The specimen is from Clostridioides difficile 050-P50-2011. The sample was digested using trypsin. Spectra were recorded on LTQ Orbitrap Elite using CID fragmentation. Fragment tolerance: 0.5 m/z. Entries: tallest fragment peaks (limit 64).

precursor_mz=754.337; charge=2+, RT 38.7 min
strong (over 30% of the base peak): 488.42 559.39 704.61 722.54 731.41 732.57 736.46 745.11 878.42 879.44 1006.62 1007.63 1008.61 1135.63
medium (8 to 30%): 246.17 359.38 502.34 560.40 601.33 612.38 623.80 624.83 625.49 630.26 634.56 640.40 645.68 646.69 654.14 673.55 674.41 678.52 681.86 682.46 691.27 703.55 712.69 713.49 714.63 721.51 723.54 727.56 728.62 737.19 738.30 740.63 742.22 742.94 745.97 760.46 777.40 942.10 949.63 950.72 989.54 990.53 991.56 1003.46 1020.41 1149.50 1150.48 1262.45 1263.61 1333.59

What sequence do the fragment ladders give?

With m/z 754.337 and charge 2+, the precursor has a neutral mass of 1506.659 Da.

y series, C-terminal residue first, counted from water plus a proton (19.018):
y2 246.17: +227.15 = possibly A + R, or K/Q + V, or L/I + N (order not shown)
y3 359.38: +113.21 = L/I
y4 488.42: +129.04 = E
y5 559.39: +70.97 = A
y6 674.41: +115.02 = D
y7 731.41: +57.00 = G
y8 878.42: +147.01 = possibly F, or M(+15.99)
y9 1006.62: +128.20 = K/Q
y10 1135.63: +129.01 = E
Remainder from the last y ion to MH+: 372.04 = possibly W + W

b ladder, read from the N-terminal end, beginning with a proton (1.007):
b 502.34: +501.33 = a stretch of undetermined residues
b 630.26: +127.92 = K/Q
b 777.40: +147.14 = possibly F, or M(+15.99)
b 1020.41: +243.01 = possibly D + K/Q, or E + N, or G + W, or R + S (order not shown)
b 1149.50: +129.09 = E
b 1333.59: +184.09 = possibly A + L/I, or P + S (order not shown)
Whole peptide (MH+, less water) minus the last b ion: 156.07 = R

Between the cleavages of b 1333.59 and y 246.17, by the precursor mass: 71.09 = A

These singly charged ions give only part of the sequence: [372.04 Da]E(K/Q)[147.14 Da]GDAELAR. Any L could be I.

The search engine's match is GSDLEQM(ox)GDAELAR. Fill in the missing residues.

- GSDL: calculated 372.164, observed 372.04
- M(ox): calculated 147.035, observed 147.14
Total: 1506.662 Da calculated, 1506.659 Da from the precursor.

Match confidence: 0.99
Peak annotations: y2 246.17 | y3 359.38 | y4 488.42 | y5 559.39 | y6 674.41 | y7 731.41 | y8 878.42 | y9 1006.62 | y10 1135.63 | y12 2+ 682.46 | b5 502.34 | b6 630.26 | b7 777.40 | b10 1020.41 | b11 1149.50 | b13 1333.59 | y7-H2O 713.49 | y9-NH3 989.54 | b6-H2O 612.38 | b7-NH3 760.46 | b10-NH3 1003.46 | precursor-H2O 2+ 745.11 | y5 13C 560.40 | y7 13C 732.57 | y9 13C 1007.63